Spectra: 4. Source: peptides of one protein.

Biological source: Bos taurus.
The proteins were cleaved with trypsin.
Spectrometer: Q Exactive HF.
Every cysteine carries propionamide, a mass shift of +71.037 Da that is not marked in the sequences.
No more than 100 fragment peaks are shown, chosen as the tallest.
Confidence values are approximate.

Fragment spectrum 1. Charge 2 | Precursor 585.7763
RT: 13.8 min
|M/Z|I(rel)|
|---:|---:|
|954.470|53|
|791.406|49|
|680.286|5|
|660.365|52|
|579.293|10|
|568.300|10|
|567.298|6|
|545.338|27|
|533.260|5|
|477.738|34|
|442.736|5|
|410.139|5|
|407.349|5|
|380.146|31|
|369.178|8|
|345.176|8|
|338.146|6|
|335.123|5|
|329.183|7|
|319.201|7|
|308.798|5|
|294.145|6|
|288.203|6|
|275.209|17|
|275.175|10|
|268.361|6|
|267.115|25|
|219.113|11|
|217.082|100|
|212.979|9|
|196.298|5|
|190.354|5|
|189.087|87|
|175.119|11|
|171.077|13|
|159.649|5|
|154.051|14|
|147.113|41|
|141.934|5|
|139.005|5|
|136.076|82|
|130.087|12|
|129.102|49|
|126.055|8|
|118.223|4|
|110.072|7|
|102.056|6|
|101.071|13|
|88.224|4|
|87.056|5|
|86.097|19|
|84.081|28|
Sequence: SEYMDGNVKK
Confidence: 0.99
Labelled peaks: b2 (217.082), a2 (189.087), imm(Y) (136.076), y8 (954.470), y6 (660.365), y1-H2O (129.102), y7 (791.406), y1 (147.113), y8++ (477.738), b3 (380.146), imm(K-NH3) (84.081), y5 (545.338), y2 (275.209), y1-NH3 (130.087), imm(E) (102.056), imm(N) (87.056), YMD internal (410.139), y9-H2O++ (533.260)

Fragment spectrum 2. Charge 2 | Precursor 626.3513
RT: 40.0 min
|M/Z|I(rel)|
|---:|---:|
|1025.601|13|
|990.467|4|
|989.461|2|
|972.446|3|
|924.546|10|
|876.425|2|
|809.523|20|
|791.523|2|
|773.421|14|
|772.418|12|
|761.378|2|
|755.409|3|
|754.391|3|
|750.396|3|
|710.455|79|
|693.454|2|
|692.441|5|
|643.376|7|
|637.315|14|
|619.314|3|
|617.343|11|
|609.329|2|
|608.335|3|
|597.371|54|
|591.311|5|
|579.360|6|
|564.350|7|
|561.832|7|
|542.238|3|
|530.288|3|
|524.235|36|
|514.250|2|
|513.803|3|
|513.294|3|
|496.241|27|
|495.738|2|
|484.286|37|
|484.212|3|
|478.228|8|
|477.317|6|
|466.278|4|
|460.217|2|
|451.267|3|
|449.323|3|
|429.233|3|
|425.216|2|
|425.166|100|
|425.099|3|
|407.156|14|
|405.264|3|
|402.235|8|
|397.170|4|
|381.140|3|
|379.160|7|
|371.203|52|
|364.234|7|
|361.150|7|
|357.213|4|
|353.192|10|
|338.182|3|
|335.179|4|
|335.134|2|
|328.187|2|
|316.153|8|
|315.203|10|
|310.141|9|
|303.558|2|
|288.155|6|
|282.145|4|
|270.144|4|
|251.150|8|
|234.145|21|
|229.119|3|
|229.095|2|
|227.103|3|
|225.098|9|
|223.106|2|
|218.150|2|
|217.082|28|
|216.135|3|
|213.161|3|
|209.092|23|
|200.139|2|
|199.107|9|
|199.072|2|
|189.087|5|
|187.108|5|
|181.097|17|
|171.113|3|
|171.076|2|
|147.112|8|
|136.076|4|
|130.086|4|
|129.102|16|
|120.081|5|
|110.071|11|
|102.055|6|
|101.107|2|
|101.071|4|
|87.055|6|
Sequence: EPTDVIIIHSK
Confidence: 0.99
Labelled peaks: b4-H2O (425.166), y6 (710.455), y5 (597.371), y3 (371.203), y4 (484.286), b5-H2O (524.235), TD internal (217.082), b2-H2O (209.092), y2 (234.145), y7 (809.523), y1-H2O (129.102), b6-H2O (637.315), y9 (1025.601), imm(H) (110.071), precursor-H2O++ (617.343), y8 (924.546), y3-H2O (353.192), b3-H2O (310.141), a2 (199.107), HS internal (225.098), y1 (147.112), IH internal (251.150), TDV internal (316.153), y10++ (561.832), IIH internal (364.234), a1 (102.055), IIIH internal (477.317), y5-H2O (579.360), TD-CO internal (189.087), y6-H2O (692.441), y4-H2O (466.278), y1-NH3 (130.086), IIHS internal (451.267), b7-H2O (750.396), b2 (227.103), IHS internal (338.182), y2-H2O (216.135), y7++ (405.264), VI internal (213.161), TDVI internal (429.233), b5 (542.238), a5 (514.250), DVI internal (328.187), TD-H2O internal (199.072), imm(K) (101.107), y7-H2O (791.523)
Looks chimeric with: KVEFQENNIELQSPAK (3+, m/z 625.33): y2 (218.150), y3 (315.203), b3 (357.213), y4 (402.235), y6 (643.376), b6 (761.378), y7 (772.418), b8 (989.461)

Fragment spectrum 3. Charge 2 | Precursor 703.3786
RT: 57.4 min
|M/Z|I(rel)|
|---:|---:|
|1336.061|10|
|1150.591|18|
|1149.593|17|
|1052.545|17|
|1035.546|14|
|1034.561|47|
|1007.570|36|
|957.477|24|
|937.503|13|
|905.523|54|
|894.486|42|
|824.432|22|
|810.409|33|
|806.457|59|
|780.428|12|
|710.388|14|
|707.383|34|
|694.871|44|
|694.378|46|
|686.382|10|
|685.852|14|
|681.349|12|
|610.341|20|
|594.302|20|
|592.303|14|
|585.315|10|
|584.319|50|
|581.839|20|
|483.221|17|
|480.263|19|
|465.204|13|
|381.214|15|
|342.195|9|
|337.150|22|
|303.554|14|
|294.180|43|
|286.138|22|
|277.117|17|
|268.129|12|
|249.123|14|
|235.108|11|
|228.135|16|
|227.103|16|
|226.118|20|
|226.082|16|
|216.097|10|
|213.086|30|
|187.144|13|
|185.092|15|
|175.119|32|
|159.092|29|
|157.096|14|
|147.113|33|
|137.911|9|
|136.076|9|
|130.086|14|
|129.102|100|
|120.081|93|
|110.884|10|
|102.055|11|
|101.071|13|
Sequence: ENKEVVLNWFK
Confidence: 0.99
Labelled peaks: y1-H2O (129.102), imm(F) (120.081), y6 (806.457), y7 (905.523), y8 (1034.561), precursor-H2O++ (694.378), precursor-NH3++ (694.871), y2 (294.180), y5 (707.383), y1 (147.113), imm(W) (159.092), y9++ (581.839), y4 (594.302), y3 (480.263), b4-H2O (483.221), LN internal (228.135), b2-H2O (226.082), y1-NH3 (130.086), b6-H2O (681.349), a1 (102.055), a2 (216.097)
Looks chimeric with: IRAQDPEFPDLNSAITYR (3+, m/z 702.69): y1 (175.119), b7 (810.409), y8 (937.503), b8 (957.477), y10 (1149.593)

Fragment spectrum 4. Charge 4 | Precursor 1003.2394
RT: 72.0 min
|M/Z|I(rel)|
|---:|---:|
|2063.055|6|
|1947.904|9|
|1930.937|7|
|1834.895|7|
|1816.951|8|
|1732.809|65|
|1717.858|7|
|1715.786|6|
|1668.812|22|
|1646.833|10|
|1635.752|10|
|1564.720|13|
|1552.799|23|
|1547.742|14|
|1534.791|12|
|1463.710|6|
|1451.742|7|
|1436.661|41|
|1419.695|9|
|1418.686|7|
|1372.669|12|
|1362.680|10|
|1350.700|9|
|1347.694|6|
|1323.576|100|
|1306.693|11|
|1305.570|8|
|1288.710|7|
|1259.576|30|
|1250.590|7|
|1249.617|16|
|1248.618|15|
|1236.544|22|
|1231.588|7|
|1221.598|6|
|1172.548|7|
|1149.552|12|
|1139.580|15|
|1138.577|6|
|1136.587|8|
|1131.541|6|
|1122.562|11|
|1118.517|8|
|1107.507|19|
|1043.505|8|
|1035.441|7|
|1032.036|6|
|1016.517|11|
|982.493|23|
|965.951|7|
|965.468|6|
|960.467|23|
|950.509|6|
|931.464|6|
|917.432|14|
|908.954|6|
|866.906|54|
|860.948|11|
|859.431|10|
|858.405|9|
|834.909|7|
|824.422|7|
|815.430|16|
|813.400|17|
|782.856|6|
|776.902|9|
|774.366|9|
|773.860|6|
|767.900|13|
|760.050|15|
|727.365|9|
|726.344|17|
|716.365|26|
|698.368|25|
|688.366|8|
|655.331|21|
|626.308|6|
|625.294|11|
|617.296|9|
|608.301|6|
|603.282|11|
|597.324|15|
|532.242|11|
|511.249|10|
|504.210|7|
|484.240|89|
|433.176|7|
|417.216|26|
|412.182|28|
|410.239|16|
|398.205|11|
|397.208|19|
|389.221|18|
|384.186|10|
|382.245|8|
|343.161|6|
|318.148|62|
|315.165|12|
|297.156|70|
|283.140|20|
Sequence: VM[Oxidation]AVDALVTSHPLTTPANEVNTPAQISEM[Oxidation]FDTISYSK
Confidence: 0.99
Labelled peaks: y11 (1323.576), y4 (484.240), PAQ internal (297.156), y15 (1732.809), b3 (318.148), y15++ (866.906), y12 (1436.661), y11-CH4SO (1259.576), PANE internal (412.182), b7 (716.365), b4 (417.216), y6 (698.368), y8 (960.467), b15 (1552.799), b19++ (982.493), y10 (1236.544), y15-CH4SO (1668.812), PAN internal (283.140), y3 (397.208), y9 (1107.507), a4 (389.221), y7 (813.400), b8 (815.430), PAQI internal (410.239), y5 (597.324), b22++ (1139.580), y16++ (917.432), y28++ (1547.742), y13 (1564.720), b15-H2O++ (767.900), VNT internal (315.165), b15-H2O (1534.791), y12-CH4SO (1372.669), b5 (532.242), TPAQ internal (398.205), PANEVN internal (625.294), b17++ (860.948), b11-H2O (1122.562), b6 (603.282), y14 (1635.752), PANEV internal (511.249), TPAN internal (384.186), y13-H2O++ 13C (774.366), y15-NH3++ (858.405), y17 (1947.904), b15++ (776.902), b13 (1350.700), y9-CH4SO (1043.505), a7 (688.366), y11-H2O (1305.570), y15-CH4SO++ (834.909), b14 (1451.742), y17-NH3++ (965.951), y34+++ (1231.588), M[Oxidation]AVD internal (433.176), y21-NH3++ (1172.548), NEV internal (343.161), y15-NH3 (1715.786), y13-H2O++ (773.860), b20++ (1032.036), b20 (2063.055), y13++ (782.856)

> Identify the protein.
Aminopeptidase N (ANPEP, P79098).

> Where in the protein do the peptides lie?
EPTDVIIIHSK (112-122), SEYMDGNVKK (193-202), VMAVDALVTSHPLTTPANEVNTPAQISEMFDTISYSK (440-476), ENKEVVLNWFK (952-962).

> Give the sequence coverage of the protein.
Together they cover 69 out of 965 residues (7%).